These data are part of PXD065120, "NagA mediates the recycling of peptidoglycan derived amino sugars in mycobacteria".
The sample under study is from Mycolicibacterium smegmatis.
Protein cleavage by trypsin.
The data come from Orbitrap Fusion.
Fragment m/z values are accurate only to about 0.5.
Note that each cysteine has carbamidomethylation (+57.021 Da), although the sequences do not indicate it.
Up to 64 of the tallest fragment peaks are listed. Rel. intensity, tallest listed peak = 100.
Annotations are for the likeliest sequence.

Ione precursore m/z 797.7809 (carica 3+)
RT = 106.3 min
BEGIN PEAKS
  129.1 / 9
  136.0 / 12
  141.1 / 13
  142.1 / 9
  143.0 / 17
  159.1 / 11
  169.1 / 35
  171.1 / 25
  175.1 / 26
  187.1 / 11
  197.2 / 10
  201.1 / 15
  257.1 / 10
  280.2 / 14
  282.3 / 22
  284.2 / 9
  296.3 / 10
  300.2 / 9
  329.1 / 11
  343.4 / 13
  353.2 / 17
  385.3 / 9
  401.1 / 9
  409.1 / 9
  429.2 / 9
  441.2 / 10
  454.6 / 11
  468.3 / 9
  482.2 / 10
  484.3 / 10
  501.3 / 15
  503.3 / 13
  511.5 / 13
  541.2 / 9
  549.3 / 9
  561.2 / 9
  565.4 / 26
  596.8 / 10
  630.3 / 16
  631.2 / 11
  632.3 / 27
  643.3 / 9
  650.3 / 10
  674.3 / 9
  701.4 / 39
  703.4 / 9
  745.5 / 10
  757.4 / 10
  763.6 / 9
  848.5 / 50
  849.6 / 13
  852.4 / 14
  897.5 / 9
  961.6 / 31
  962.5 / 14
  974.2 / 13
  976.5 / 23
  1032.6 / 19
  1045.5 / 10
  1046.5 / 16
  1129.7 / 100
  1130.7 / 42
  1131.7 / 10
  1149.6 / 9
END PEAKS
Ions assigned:
175.1	y1 +R
501.3	y4 +QVV
630.3	y5 +E
701.4	y6 +A
848.5	y7 +F
961.6	y8 +L
1032.6	y9 +A
1129.7	y10 +P
565.4	y10(2+)
171.1	b2 +AV
284.2	b3 +L
385.3	b4 +T
852.4	b9
1149.6	b12 +PVT
632.3	b13(2+) +I
484.3	y4-NH3
763.6	b16-H2O(2+)
849.6	y7 M+1
962.5	y8 M+1
1130.7	y10 M+1
Call: AVLTDPGPTPVTIPALFAEQVVR, probability 0.99
Modifications: none
Precursor mass error: -0.0 ppm
Bonds covered: 13 of 22
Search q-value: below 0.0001
Protein: Linear gramicidin synthetase subunit D (mps2, Q3L891)
Organism: Mycolicibacterium smegmatis
Measured neutral mass: 2390.321 Da